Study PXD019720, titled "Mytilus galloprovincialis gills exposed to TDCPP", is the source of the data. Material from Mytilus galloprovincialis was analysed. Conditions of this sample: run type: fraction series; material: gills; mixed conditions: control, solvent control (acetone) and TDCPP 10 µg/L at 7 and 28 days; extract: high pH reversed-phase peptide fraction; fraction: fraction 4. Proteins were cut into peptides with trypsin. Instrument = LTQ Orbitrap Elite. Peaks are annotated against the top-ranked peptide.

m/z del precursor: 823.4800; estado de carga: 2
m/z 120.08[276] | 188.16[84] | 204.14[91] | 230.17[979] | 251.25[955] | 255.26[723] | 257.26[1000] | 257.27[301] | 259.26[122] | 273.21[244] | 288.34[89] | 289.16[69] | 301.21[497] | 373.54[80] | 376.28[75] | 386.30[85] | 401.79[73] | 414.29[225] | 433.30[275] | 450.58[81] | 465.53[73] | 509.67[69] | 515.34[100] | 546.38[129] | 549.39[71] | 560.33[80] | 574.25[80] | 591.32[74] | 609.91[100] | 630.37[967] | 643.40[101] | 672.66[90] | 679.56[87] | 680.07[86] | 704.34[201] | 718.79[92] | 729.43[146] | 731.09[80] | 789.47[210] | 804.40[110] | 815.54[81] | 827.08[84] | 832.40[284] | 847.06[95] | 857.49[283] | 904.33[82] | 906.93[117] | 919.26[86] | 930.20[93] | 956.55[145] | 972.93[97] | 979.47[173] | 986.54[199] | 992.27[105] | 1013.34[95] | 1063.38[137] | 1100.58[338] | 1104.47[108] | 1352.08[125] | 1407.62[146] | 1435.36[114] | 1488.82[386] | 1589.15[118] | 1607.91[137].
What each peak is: whole tag = 230.17, a_1 = 273.21, b_1 = 301.21, y_1 = 376.28, a_2 = 386.30, b_2 = 414.29, y_2 = 433.30, b_3 = 515.34, y_3 = 546.38, b_4 = 630.37, y_4-NH3 = 643.40, b_5 = 729.43, y_5 = 789.47, b_6 = 857.49, b_7 = 986.54, b_8 = 1100.58
Putative peptide: [TMT6plex]-ALTDVQENIGK[TMT6plex]
Assignment confidence: 0.99
Error: +0.1 ppm
Share of listed intensity explained: 38%
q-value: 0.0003